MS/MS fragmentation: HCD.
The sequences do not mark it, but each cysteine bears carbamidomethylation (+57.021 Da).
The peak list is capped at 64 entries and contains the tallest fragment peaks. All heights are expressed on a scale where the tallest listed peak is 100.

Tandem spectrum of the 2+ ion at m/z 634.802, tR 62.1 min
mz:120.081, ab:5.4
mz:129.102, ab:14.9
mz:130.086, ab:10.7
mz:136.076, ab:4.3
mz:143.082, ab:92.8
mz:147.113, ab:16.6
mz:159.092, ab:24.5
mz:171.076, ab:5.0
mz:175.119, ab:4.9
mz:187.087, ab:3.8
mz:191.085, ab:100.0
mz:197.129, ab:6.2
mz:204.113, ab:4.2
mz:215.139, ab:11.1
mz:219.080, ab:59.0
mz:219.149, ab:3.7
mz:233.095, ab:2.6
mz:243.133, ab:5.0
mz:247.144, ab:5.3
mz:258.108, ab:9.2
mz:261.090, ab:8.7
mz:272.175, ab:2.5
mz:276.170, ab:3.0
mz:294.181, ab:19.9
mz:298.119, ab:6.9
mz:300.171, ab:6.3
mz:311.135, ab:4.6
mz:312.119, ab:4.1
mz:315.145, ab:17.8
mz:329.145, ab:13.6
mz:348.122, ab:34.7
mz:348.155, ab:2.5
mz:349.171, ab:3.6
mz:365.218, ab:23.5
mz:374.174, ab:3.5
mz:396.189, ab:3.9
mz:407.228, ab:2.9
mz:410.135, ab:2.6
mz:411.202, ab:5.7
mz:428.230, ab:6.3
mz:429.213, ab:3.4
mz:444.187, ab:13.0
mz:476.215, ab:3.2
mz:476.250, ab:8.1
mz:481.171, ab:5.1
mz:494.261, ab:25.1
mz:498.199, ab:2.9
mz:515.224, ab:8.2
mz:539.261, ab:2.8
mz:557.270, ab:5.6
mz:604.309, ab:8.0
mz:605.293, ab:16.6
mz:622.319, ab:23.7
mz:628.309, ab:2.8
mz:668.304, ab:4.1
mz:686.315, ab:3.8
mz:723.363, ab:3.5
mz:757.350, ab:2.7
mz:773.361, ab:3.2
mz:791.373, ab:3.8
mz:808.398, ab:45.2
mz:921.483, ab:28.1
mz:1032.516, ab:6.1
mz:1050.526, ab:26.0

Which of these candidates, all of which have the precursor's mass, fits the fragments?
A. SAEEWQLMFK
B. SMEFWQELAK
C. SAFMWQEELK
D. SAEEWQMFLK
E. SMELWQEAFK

Select E (SMELWQEAFK).

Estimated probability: 99%
Assigned peaks: [(147.113, "y1"), (294.181, "y2"), (365.218, "y3"), (494.261, "y4"), (622.319, "y5"), (808.398, "y6"), (921.483, "y7"), (1050.526, "y8"), (219.080, "b2"), (348.122, "b3"), (129.102, "y1-H2O"), (130.086, "y1-NH3"), (276.170, "y2-H2O"), (476.250, "y4-H2O"), (604.309, "y5-H2O"), (605.293, "y5-NH3"), (791.373, "y6-NH3"), (396.189, "y6-NH3^2+"), (1032.516, "y8-H2O"), (191.085, "a2"), (215.139, "int EL-CO"), (233.095, "int ME-CO"), (243.133, "int EL"), (258.108, "int QE"), (261.090, "int ME"), (272.175, "int LW-CO"), (300.171, "int LW"), (311.135, "int QEA-H2O"), (315.145, "int WQ"), (329.145, "int QEA"), (348.155, "int EAF"), (374.174, "int MEL"), (411.202, "int ELW-H2O"), (428.230, "int LWQ"), (429.213, "int ELW"), (444.187, "int WQE"), (476.215, "int QEAF"), (515.224, "int WQEA"), (557.270, "int ELWQ"), (120.081, "imm. F"), (159.092, "imm. W")]